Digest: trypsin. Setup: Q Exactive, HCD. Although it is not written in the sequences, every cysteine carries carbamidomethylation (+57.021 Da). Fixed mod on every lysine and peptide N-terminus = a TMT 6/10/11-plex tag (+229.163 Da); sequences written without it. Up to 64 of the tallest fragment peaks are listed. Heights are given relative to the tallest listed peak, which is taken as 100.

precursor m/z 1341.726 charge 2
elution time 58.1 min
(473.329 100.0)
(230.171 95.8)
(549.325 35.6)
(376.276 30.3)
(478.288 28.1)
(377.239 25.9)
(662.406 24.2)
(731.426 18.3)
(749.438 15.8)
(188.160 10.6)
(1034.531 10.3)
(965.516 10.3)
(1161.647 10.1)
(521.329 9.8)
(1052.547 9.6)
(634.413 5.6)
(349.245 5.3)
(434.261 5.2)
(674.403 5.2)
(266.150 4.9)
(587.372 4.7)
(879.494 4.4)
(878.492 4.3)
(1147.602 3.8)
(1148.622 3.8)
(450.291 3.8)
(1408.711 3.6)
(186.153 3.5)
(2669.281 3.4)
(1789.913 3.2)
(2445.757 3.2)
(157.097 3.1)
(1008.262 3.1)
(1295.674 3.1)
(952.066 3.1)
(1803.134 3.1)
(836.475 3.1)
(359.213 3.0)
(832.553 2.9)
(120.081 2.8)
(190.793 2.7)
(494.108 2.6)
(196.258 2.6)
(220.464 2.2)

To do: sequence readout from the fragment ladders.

The precursor ion at m/z 1341.726 carries charge 2+, so its neutral mass is 2681.437 Da.

y series, read from the C-terminus, starting from water plus a proton (19.018):
y1 376.276: +357.258 = K(+229.16)
y2 473.329: +97.053 = P
y3 587.372: +114.043 = N
y4 674.403: +87.031 = S
y5 731.426: +57.023 = G
y6 878.492: +147.066 = F
y? 1161.647: +283.155 = an unassigned stretch
From the last y ion to the whole peptide (MH+): 1520.80 = an unassigned stretch

We read the b series from the N-terminus, starting from a proton (1.007):
b1 377.239: +376.232 = F with the terminal +229.16
b2 478.288: +101.049 = T
b3 549.325: +71.037 = A
b4 662.406: +113.081 = L/I
b5 749.438: +87.032 = S
b6 836.475: +87.037 = S
b7 965.516: +129.041 = E
b8 1052.547: +87.031 = S
b? 1408.711: +356.164 = an unassigned stretch

From b 1408.711, y 1161.647 and the neutral mass: 113.09 = L/I

What the steps support is FTALSSES<gap 356.164>L<gap 283.155>FGSNPK; they leave the rest open. Read L as L or I.

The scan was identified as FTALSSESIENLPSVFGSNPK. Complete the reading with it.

IEN weighs 356.170, for the gap of 356.164.
PSV weighs 283.153, for the gap of 283.155.
Peptide mass: 2681.432 Da (calculated).

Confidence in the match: 99%
Labelled peaks: 120.08 imm F | 230.17 whole tag | 349.25 a(1) | 376.28 y(1) | 377.24 b(1) | 450.29 a(2) | 473.33 y(2) | 478.29 b(2) | 521.33 a(3) | 549.33 b(3) | 587.37 y(3) | 634.41 a(4) | 662.41 b(4) | 674.40 y(4) | 731.43 y(5) | 749.44 b(5) | 836.48 b(6) | 878.49 y(6) | 879.49 y(6) isotope | 965.52 b(7) | 1034.53 b(8)-H2O | 1052.55 b(8) | 1161.65 y(9) | 1408.71 b(11)